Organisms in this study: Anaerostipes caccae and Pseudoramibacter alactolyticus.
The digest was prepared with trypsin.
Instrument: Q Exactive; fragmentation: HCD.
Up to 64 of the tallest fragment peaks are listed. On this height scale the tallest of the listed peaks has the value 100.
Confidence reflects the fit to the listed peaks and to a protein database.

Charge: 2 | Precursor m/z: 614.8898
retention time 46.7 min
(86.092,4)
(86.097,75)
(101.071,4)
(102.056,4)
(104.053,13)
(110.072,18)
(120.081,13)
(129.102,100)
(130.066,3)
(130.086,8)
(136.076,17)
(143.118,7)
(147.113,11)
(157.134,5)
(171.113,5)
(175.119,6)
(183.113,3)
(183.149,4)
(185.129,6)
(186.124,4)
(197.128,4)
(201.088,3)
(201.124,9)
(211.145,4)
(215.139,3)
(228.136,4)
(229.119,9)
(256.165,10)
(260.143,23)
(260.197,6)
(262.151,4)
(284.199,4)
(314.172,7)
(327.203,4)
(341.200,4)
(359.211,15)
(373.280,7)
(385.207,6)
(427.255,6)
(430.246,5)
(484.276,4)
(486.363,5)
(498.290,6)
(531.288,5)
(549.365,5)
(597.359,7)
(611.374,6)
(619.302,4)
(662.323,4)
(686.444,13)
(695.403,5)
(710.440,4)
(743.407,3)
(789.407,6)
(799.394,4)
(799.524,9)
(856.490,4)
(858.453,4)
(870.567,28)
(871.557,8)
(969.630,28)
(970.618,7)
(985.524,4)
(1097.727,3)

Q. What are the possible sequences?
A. MKVAIAEILLK
Confidence in the match: near certain, 99%

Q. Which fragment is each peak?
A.
| m/z | ion |
|---|---|
| 147.113 | y1 |
| 260.197 | y2 |
| 373.280 | y3 |
| 486.363 | y4 |
| 686.444 | y6 |
| 799.524 | y7 |
| 870.567 | y8 |
| 969.630 | y9 |
| 1097.727 | y10 |
| 549.365 | y10++ |
| 260.143 | b2 |
| 359.211 | b3 |
| 430.246 | b4 |
| 743.407 | b7 |
| 856.490 | b8 |
| 129.102 | y1-H2O |
| 130.086 | y1-NH3 |
| 341.200 | b3-H2O |
| 143.118 | internal-VA-CO |
| 157.134 | internal-AI-CO |
| 171.113 | internal-VA |
| 185.129 | internal-AI |
| 201.088 | internal-AE |
| 256.165 | internal-AIA |
| 284.199 | internal-VAI |
| 314.172 | internal-IAE |
| 385.207 | internal-AIAE |
| 427.255 | internal-IAEI |
| 86.097 | imm L/I |
| 102.056 | imm E |
| 104.053 | imm M |

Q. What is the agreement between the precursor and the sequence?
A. Theory gives m/z 614.8885; the error is then +2.1 ppm.

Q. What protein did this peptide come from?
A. Small ribosomal subunit protein uS8 (rpsH, B0MGV1, Anaerostipes caccae), residues 32 to 42.

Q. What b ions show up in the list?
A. b2, b3, b4, b7 and b8.